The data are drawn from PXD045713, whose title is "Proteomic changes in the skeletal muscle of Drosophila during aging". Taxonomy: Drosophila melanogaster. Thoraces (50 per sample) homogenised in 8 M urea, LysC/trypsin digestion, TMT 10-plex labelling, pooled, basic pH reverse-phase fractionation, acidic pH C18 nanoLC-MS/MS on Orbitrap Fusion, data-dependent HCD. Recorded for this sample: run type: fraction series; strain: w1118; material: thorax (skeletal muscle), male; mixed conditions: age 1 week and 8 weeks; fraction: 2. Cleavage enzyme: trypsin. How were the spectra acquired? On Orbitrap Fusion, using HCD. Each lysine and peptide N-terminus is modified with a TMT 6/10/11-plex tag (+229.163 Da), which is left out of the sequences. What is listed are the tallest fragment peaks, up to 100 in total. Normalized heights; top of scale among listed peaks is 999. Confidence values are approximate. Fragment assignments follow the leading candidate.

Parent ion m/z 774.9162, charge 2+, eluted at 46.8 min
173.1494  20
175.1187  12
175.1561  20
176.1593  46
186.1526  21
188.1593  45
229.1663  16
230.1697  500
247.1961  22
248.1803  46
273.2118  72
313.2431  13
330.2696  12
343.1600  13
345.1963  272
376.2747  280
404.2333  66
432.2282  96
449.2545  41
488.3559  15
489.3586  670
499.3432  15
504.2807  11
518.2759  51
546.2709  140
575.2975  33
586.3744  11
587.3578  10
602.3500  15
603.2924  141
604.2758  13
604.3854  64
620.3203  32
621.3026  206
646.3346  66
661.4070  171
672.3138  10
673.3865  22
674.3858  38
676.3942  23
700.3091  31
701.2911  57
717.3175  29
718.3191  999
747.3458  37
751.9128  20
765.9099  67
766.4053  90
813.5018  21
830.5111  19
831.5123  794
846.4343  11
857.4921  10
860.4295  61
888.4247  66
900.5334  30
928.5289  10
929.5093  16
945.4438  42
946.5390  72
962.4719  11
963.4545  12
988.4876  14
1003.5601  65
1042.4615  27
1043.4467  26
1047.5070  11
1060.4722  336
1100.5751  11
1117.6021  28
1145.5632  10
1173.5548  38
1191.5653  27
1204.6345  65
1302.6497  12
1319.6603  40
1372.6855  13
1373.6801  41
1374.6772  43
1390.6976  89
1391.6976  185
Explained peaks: 376.2747 -> y1 +K | 489.3586 -> y2 +L | 604.3854 -> y3 +D | 661.4070 -> y4 +G | 831.5123 -> y6 +GI | 946.5390 -> y7 +D | 1003.5601 -> y8 +G | 1117.6021 -> y9 +N | 1204.6345 -> y10 +S | 345.1963 -> b1 +D | 432.2282 -> b2 +S | 546.2709 -> b3 +N | 603.2924 -> b4 +G | 718.3191 -> b5 +D | 888.4247 -> b7 +GI | 945.4438 -> b8 +G | 1060.4722 -> b9 +D | 1173.5548 -> b10 +L | 586.3744 -> y3-H2O | 587.3578 -> y3-NH3 | 813.5018 -> y6-H2O | 928.5289 -> y7-H2O | 929.5093 -> y7-NH3 | 1100.5751 -> y9-NH3 | 700.3091 -> b5-H2O | 701.2911 -> b5-NH3 | 1042.4615 -> b9-H2O | 1043.4467 -> b9-NH3 | 404.2333 -> a2 | 518.2759 -> a3 | 575.2975 -> a4 | 860.4295 -> a7 | 1145.5632 -> a10 | 765.9099 -> precursor-H2O++ | 766.4053 -> precursor-NH3++ | 343.1600 -> int. GDGI | 230.1697 -> whole tag
Best candidate: DSNGDGIGDLK [99%]
Formula: C59[13C]8H111N15[15N]2O24
Calculated mass: 1547.8197 Da
Intensity explained: 78%
Backbone bonds with an ion: 9 of 10
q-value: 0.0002
Observed mass: 1547.818 Da